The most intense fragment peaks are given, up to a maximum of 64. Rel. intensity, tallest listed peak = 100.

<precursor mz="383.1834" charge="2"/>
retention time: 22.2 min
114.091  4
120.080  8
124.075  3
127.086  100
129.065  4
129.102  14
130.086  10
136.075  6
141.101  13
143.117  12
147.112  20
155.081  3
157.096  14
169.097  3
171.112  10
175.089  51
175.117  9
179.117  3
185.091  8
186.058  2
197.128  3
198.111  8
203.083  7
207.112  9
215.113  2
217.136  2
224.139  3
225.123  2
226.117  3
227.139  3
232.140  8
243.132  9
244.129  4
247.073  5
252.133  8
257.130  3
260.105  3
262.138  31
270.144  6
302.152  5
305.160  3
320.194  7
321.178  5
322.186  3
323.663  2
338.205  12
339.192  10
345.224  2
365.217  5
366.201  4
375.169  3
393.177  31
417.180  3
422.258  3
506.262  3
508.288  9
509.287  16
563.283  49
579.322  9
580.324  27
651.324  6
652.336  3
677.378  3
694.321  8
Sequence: AMGIMDK
Estimated confidence: 99%
Modifications: none; Chemical formula: C31H56N8O10S2; Calculated monoisotopic mass: 764.3561 Da; Matched intensity: 37%; From protein: Nipped-B-like protein (NIPBL, Q6KC79); Protein's organism: Homo sapiens; Residues whose order the peaks leave open: none
Peak identities: {"a2": 175.089, "y5": 563.283, "y2": 262.138, "y3": 393.177, "y1": 147.112, "y1-H2O": 129.102, "y1-NH3": 130.086, "y6": 694.321, "b2": 203.083, "int(MGI)": 302.152, "y2-H2O": 244.129, "b3": 260.105, "y4": 506.262, "int(GIMD)": 417.180, "y3-H2O": 375.169}

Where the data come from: Sample source (organism): Homo sapiens. The sample: strain: A549; material: cell lysate immunoprecipitate; extract: anti-FLAG immunoprecipitation. Proteins were subjected to digestion with trypsin. Spectra were recorded on Orbitrap Exploris 480 using HCD fragmentation.